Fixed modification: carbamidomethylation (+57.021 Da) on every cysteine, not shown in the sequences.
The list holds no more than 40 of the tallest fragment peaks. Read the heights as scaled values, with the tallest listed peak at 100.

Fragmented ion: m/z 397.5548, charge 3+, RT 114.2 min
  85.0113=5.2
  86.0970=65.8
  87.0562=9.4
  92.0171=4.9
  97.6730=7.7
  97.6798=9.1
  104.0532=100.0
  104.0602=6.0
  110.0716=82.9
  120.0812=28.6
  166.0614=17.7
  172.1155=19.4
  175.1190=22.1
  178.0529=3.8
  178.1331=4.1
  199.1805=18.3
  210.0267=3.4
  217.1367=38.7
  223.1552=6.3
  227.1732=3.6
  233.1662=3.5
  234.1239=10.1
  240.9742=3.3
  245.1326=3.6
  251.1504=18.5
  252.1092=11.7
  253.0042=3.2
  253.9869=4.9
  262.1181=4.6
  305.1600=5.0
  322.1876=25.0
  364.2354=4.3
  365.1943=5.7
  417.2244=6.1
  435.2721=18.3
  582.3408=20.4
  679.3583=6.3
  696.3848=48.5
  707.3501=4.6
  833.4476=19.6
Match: MLIHNFIFR
How sure: secure, 99%
Modifications: none
Molecular formula: C57H87N15O11S
Calculated mass: 1189.6430 Da
Explained intensity: 82%
Bond coverage: 7 of 8
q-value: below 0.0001
Protein match: Potassium voltage-gated channel, putative (LtaPh_1915600, A0A640KG64)
Location: 233-241
Species: Leishmania tarentolae
Assigned peaks:
175.1190: y1 +R
322.1876: y2 +F
435.2721: y3 +I
582.3408: y4 +F
696.3848: y5 +N
833.4476: y6 +H
417.2244: y6^2
245.1326: b2 +ML
305.1600: b5^2 +IHN
679.3583: y5-NH3
217.1367: a2
223.1552: internal IH-CO
234.1239: internal NF-CO
251.1504: internal IH
252.1092: internal HN
262.1181: internal NF
364.2354: internal LIH
365.1943: internal IHN
86.0970: immonium L/I
87.0562: immonium N
104.0532: immonium M
110.0716: immonium H
120.0812: immonium F

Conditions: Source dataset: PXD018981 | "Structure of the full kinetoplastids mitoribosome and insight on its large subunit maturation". Species in the dataset: Leishmania tarentolae and Trypanosoma cruzi cruzi. The proteins were cleaved with trypsin. Data were collected with HCD fragmentation on Q Exactive.